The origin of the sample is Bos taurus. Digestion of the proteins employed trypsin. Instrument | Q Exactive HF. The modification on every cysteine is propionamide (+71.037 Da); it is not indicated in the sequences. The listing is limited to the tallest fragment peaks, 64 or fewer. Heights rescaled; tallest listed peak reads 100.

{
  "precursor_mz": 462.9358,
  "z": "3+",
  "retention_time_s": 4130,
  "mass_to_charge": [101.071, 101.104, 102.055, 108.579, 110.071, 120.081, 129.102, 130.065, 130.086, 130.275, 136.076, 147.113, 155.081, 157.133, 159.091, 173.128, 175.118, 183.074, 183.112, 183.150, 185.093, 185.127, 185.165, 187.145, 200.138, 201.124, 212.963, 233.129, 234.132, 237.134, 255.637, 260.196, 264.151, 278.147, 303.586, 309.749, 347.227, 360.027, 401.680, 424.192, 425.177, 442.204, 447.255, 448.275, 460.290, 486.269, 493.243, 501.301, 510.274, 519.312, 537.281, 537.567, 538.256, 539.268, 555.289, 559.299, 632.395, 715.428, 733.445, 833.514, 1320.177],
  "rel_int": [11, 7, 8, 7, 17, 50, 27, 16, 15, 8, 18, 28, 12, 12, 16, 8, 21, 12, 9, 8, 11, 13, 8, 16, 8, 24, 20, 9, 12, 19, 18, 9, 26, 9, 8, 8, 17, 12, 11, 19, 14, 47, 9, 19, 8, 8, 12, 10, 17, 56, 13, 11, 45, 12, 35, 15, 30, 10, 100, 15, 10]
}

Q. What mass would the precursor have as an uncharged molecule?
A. It comes to 1385.786 Da, via (m/z − 1.00728) × 3.

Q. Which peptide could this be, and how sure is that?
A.
1. QAQNIVTLATSIK, probability 99%

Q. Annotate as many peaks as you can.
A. y1 at 147.113, y2 at 260.196, y3 at 347.227, y4 at 448.275, y5 at 519.312, y6 at 632.395, y7 at 733.445, b4 at 442.204, b5 at 555.289, y1-H2O at 129.102, y1-NH3 at 130.086, y5-H2O at 501.301, y7-H2O at 715.428, b2-NH3 at 183.074, b4-H2O at 424.192, b4-NH3 at 425.177, b5-H2O at 537.281, b5-NH3 at 538.256, a1 at 101.071, internal-LA-CO at 157.133, internal-VT-CO at 173.128, internal-VT-H2O at 183.112, internal-LA at 185.127, internal-VT at 201.124

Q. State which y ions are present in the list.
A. y1, y2, y3, y4, y5, y6 and y7.

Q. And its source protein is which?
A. Citramalyl-CoA lyase, mitochondrial (CLYBL, A6QL68), residues 327 to 339.